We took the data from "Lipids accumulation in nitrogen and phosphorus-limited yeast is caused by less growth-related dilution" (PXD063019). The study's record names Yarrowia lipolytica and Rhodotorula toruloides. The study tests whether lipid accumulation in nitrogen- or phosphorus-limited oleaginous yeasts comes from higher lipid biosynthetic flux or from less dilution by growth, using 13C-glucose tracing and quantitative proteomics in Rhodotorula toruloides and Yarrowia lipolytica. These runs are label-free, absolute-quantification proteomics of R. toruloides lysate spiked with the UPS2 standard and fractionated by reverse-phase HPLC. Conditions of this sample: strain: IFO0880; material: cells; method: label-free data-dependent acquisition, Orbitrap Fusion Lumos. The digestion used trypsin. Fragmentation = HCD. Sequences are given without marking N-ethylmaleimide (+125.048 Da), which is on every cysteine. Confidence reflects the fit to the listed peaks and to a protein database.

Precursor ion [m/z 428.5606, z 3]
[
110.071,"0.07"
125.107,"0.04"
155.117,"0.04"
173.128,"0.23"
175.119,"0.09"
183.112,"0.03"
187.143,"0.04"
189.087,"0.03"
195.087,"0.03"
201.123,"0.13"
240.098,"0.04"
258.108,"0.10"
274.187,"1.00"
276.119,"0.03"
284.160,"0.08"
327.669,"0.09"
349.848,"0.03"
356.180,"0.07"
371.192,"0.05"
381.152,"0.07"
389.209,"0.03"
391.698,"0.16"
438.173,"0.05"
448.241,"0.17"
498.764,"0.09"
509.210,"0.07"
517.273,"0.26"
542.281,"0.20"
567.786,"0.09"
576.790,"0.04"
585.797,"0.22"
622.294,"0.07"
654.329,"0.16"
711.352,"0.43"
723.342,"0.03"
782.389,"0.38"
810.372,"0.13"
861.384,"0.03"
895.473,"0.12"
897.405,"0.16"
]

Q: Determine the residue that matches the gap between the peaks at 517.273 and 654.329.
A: It works out to 137.056, which fits histidine (H) (residue mass 137.059).

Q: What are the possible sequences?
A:
* LSSTLAGHGADVR	almost certain, 99%

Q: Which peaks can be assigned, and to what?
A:
110.071,imm H
173.128,a2
175.119,y1
183.112,b2-H2O
189.087,int ST
195.087,int GH
201.123,b2
258.108,int SST-H2O
274.187,y2
276.119,int SST
327.669,y6^2
356.180,y7^2
371.192,b4-H2O
381.152,int HGAD
391.698,y8^2
498.764,y10^2
517.273,y5
542.281,y11^2
576.790,y12-H2O^2
585.797,y12^2
654.329,y6
711.352,y7
782.389,y8

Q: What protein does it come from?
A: BY PROTMAP: gi|472587821|gb|EMS25317.1| phospholipase A-2-activating protein [Rhodosporidium toruloides NP11] gi|647398882|emb|CDR43145.1| RHTO0S07e08812g1_1 [Rhodosporidium toruloides] (FGENESH: predicted gene_7.296, A0A0K3CHT3, Rhodotorula toruloides), residues 14 to 26; it is shared, with other genes numbering 3.